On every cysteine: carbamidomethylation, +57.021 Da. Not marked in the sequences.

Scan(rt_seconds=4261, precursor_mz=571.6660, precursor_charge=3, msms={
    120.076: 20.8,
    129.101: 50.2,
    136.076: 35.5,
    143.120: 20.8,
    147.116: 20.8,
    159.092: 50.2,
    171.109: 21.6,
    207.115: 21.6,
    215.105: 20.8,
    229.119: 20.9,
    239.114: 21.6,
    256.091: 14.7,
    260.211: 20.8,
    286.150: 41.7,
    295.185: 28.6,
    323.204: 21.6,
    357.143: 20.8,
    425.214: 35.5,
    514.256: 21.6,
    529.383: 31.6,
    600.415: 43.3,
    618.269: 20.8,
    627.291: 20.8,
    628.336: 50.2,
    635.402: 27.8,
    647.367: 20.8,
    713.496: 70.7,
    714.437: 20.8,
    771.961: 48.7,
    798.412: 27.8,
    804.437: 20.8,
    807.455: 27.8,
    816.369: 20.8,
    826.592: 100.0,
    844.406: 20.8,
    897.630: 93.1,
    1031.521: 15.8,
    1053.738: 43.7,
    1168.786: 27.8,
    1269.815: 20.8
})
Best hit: VADSATDGVAIIALLKR 99%
PTMs: none
Chemical formula: C75H133N21O24
Monoisotopic mass: 1711.9832 Da
Intensity explained: 39%
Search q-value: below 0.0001
Peak assignments: 529.383 -> y4, 600.415 -> y5, 713.496 -> y6, 826.592 -> y7, 897.630 -> y8, 635.402 -> y12++, 714.437 -> y14++, 771.961 -> y15++, 807.455 -> y16++, 816.369 -> b9, 143.120 -> a2

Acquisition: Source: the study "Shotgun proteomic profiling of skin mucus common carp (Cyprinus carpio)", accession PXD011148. Organism: Cyprinus carpio. Conditions of this sample: material: skin mucus; treatment: Ichthyophthirius multifiliis exposure by cohabitation; time: 1 day post-exposure; group: exposed 1 day. For digestion, trypsin was used. The mass spectrometer was TripleTOF 5600.